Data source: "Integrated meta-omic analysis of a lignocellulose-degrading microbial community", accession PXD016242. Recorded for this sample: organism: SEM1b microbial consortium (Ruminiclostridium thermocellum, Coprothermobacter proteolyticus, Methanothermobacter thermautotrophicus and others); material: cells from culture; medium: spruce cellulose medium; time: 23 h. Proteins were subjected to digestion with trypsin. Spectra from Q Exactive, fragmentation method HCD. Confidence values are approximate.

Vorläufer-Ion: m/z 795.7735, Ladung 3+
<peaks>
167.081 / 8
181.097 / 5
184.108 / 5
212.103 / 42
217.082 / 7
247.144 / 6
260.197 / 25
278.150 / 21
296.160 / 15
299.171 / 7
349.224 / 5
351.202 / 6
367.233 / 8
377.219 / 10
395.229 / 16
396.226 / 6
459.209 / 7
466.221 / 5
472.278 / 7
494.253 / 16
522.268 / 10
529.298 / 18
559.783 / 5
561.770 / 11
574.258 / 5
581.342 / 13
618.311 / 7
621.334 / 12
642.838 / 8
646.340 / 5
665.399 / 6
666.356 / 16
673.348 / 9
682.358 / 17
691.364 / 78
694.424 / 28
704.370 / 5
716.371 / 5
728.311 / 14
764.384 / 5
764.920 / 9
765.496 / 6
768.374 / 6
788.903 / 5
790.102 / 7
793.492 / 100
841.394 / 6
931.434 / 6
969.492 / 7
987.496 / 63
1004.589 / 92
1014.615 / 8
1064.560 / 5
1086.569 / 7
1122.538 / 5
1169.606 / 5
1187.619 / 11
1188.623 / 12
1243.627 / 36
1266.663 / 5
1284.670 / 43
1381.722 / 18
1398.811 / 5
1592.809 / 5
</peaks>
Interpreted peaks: 260.197 y2 +LK, 472.278 y4 +PD, 529.298 y5 +G, 666.356 y6 +H, 987.496 y9 +PSH, 494.253 y9++, 1086.569 y10 +V, 1187.619 y11 +T, 1284.670 y12 +P, 642.838 y12++, 1381.722 y13 +P, 691.364 y13++, 1592.809 y15 +PN, 581.342 b6, 694.424 b7 +I, 793.492 b8 +V, 1004.589 b10 +PN, 1398.811 b14, 969.492 y9-H2O, 1169.606 y11-H2O, 1266.663 y12-H2O, 682.358 y13-H2O++, 247.144 b5-NH3++, 765.496 a8, 790.102 parent-NH3+++, 184.108 internal-PN-CO, 212.103 internal-PN, 278.150 internal-PPT-H2O, 296.160 internal-PPT, 299.171 internal-INA, 395.229 internal-PPTV, 396.226 internal-PINA, 459.209 internal-PSHH, 1188.623 y11 isotope
Proposed sequence: KGPINAIVPNPPTVPSHHGPDLK, 0.99
Molecular formula: C108H173N31O30
Mass error: +0.9 ppm
Share of listed intensity explained: 76%
Backbone bonds with an ion: 12 of 22
Source protein: Glyceraldehyde-3-phosphate dehydrogenase (gap, O27090)
Species: Methanothermobacter thermautotrophicus
Observed mass: 2384.299 Da
Stretches of unproven order: K1-A6, P9-N10, P15-H17, P20-D21, L22-K23